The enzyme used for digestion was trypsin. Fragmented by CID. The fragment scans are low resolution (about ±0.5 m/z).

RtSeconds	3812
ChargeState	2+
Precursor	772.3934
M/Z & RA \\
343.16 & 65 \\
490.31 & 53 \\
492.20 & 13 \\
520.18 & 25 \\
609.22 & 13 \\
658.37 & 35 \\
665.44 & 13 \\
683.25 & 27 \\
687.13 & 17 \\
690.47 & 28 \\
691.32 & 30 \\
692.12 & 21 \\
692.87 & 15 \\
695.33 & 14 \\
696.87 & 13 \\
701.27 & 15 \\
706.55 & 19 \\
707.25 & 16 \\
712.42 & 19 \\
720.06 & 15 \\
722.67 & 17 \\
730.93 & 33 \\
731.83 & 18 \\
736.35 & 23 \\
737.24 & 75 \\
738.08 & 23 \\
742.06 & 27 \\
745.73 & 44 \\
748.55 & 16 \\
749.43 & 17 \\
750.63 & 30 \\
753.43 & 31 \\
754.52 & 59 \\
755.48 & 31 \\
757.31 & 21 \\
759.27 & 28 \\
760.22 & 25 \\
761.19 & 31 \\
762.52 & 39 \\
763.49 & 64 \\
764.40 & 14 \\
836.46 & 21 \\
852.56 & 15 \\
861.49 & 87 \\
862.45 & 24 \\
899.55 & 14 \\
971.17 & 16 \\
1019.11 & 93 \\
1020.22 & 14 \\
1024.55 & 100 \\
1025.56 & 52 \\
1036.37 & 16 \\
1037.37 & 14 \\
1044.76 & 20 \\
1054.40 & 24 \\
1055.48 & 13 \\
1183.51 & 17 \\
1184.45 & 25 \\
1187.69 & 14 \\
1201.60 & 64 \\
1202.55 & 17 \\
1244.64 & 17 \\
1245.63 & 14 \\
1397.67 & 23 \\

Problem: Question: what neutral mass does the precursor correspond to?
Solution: The value is 1542.772 Da, the product of (m/z − 1.00728) and 2.

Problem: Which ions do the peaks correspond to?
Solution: 1024.55 -> y9, 861.49 -> y8, 343.16 -> y3, 763.49 -> prec-H2O++, 1201.60 -> b11, 490.31 -> y4, 1025.56 -> y9 M+1, 658.37 -> y12++, 690.47 -> y6, 683.25 -> b6, 520.18 -> b5, 1184.45 -> b11-NH3, 862.45 -> y8 M+1, 1054.40 -> b10, 1397.67 -> b13, 836.46 -> b8-H2O, 1202.55 -> b11 M+1, 1244.64 -> y11, 1183.51 -> b11-H2O, 1187.69 -> y10, 1245.63 -> y11 M+1, 492.20 -> a5, 1055.48 -> b10 M+1

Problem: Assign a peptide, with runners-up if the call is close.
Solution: LDAGYYGNSIFPVK, almost certain

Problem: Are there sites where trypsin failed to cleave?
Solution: Zero missed sites.

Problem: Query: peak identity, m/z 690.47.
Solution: The identity of the m/z 690.47 peak is y6: the last 6 residues (SIFPVK), charge 1+.

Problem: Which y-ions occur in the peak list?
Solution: y3, y4, y6, y8, y9, y10, y11 and y12.

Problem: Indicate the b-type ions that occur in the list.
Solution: b5, b6, b10, b11 and b13.